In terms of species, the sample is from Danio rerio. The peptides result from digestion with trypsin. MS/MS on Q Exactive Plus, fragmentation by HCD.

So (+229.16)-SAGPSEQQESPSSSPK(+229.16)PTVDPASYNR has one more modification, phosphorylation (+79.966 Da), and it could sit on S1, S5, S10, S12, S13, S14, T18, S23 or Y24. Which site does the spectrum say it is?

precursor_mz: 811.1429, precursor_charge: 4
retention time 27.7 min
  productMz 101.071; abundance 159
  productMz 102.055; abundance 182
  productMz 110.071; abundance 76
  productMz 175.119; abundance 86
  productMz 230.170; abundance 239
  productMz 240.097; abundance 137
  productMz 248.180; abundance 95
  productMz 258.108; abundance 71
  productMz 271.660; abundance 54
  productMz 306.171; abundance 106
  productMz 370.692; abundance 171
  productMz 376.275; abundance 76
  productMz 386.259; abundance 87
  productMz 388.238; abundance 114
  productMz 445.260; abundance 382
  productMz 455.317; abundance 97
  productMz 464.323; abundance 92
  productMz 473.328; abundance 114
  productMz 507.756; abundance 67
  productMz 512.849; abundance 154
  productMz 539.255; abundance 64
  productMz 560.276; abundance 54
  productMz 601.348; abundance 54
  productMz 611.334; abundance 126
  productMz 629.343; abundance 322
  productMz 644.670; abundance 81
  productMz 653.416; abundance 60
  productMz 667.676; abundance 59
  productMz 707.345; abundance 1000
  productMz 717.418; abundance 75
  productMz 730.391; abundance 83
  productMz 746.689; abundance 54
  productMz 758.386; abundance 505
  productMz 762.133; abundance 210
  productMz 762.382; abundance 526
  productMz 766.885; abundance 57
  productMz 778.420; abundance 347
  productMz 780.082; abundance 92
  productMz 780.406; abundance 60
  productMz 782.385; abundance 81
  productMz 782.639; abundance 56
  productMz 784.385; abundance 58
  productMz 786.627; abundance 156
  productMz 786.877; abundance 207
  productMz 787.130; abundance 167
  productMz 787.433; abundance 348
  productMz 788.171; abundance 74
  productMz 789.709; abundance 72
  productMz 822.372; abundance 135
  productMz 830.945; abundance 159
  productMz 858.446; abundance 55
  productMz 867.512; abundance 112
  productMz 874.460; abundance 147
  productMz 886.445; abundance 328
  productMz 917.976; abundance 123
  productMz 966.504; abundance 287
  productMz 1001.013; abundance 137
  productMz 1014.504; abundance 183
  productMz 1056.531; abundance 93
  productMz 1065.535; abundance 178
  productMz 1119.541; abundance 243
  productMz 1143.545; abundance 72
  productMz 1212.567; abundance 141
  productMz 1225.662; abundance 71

The peptide is (+229.16)-SAGPSEQQES(+79.97)PSSSPK(+229.16)PTVDPASYNR, with the modification on S10. The modification must be on S10, not on S12, to fit y(16) 3+ at 644.670, y(15) 2+ at 917.976 and y(16) 2+ at 966.504. S10 fits y(14) 2+ at 874.460, y(15) 2+ at 917.976 and y(16) 2+ at 966.504; the alternative, S13, fails to. Putting the modification on S10 matches y(13) 2+ at 830.945, y(14) 2+ at 874.460 and y(16) 2+ at 966.504; putting it on S14 does not.

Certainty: 0.99
Annotated peaks:
- Imm-Q, 101.071
- Imm-E, 102.055
- y(1), 175.119
- intact tag, 230.170
- internal EQ-H2O, 240.097
- internal EQ, 258.108
- b(2), 388.238
- b(3), 445.260
- internal PK(+229.16), 455.317
- y(4), 539.255
- y(10) 2+, 560.276
- a(5), 601.348
- b(5)-H2O, 611.334
- b(5), 629.343
- y(16) 3+, 644.670
- internal PK(+229.16)PT, 653.416
- y(6), 707.345
- y(11)-NH3 2+, 730.391
- b(6), 758.386
- y(12)-H2O 2+, 778.420
- y(12) 2+, 787.433
- y(7), 822.372
- y(13) 2+, 830.945
- a(7), 858.446
- internal PK(+229.16)PTVD, 867.512
- y(14) 2+, 874.460
- b(7), 886.445
- y(15) 2+, 917.976
- y(16) 2+, 966.504
- y(17)-H3PO4 2+, 1001.013
- b(8), 1014.504
- y(18)-H3PO4 2+, 1065.535
- y(10), 1119.541
- b(9), 1143.545
- b(10)-H3PO4, 1212.567